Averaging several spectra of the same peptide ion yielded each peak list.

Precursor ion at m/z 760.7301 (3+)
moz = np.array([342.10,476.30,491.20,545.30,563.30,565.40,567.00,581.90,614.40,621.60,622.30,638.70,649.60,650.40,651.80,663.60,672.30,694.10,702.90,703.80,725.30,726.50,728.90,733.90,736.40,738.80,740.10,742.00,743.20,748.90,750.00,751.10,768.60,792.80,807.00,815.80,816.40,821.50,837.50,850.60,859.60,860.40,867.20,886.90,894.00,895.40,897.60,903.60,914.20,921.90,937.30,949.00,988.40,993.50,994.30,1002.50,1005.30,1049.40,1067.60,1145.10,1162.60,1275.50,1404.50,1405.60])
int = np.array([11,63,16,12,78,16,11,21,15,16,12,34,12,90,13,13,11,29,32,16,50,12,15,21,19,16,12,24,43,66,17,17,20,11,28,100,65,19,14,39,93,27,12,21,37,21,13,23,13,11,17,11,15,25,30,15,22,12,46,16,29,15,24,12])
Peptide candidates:
1) YLTIGDWNQAIELLSSSLEK [confident, 99%]
Chemical formula: C103H162N24O34; Calculated mass: 2279.1685 Da; Matched intensity: 46%; Cleavages seen: 10 of 19; Source protein: Signal recognition particle subunit srp72 (srp72, O59787); Protein's organism: Schizosaccharomyces pombe; Order not shown by the fragments: Y1-L2, T3-I4, D6-A10, S17-E19
Ions assigned: 476.30 is y4+ | 563.30 is y5+ | 650.40 is y6+ | 867.20 is y15++ | 895.40 is y16++ | 1002.50 is y18++ | 491.20 is b4+ | 1162.60 is b10+ | 581.90 is b10++ | 1275.50 is b11+ | 638.70 is b11++ | 702.90 is b12++ | 815.80 is b14++ | 859.60 is b15++ | 1067.60 is b19++ | 545.30 is y5-H2O+ | 807.00 is b14-H2O++ | 850.60 is b15-H2O++ | 894.00 is b16-H2O++

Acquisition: The sample derives from Schizosaccharomyces pombe. Fragment ions were generated by CID. Fragment m/z values are accurate only to about 0.5.